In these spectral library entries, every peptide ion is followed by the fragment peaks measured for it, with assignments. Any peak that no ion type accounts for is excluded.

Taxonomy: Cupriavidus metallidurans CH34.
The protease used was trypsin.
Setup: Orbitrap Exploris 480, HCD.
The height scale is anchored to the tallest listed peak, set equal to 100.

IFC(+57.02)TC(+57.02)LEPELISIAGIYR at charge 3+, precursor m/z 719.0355
158.092	9	y1-NH3+
171.113	6	internal-GI
173.129	19	internal-IS-CO
175.119	30	y1+
199.108	13	internal-EP-CO
199.182	13	internal-LI-CO
201.123	11	internal-IS
209.094	5	internal-EP-H2O
215.139	6	internal-LE-CO
227.102	45	internal-EP
227.176	12	internal-LI
233.164	13	a2+
242.150	5	internal-IAG
243.134	7	internal-LE
261.157	9	b2+
262.085	6	internal-C(+57.02)T
274.120	8	internal-C(+57.02)L
321.156	15	y2-NH3+
338.181	8	y2+
340.187	25	internal-LEP
403.164	10	internal-C(+57.02)LE
421.189	7	b3+
422.117	6	internal-C(+57.02)TC(+57.02)
504.222	8	b4-H2O+
508.288	50	y4+
579.324	72	y5+
664.249	6	b5-H2O+
682.266	6	b5+
692.409	27	y6+
779.442	100	y7+
892.523	32	y8+
924.397	24	b7+
1005.605	17	y9+
1150.488	7	b9+
1231.708	23	y11+
Chance of being right: 99%

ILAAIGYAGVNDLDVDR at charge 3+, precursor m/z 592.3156
175.119	75	y1+
199.180	66	a2+
221.094	21	internal-GY
227.175	37	b2+
242.150	19	internal-AIG
256.165	23	internal-LAA
298.214	25	b3+
313.188	16	internal-AAIG
389.215	62	y3+
504.244	56	y4+
617.326	73	y5+
702.415	22	b7+
732.351	40	y6+
829.371	43	y7-NH3+
846.396	100	y7+
1002.473	37	y9+
Chance of being right: 99%

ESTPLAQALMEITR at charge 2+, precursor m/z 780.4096
175.118	74	y1+
649.324	31	y5+
762.411	43	y6+
833.455	47	y7+
961.509	79	y8+
1032.552	100	y9+
1145.634	21	y10+
1242.693	53	y11+
1243.687	58	y11+ isotope
Chance of being right: 99%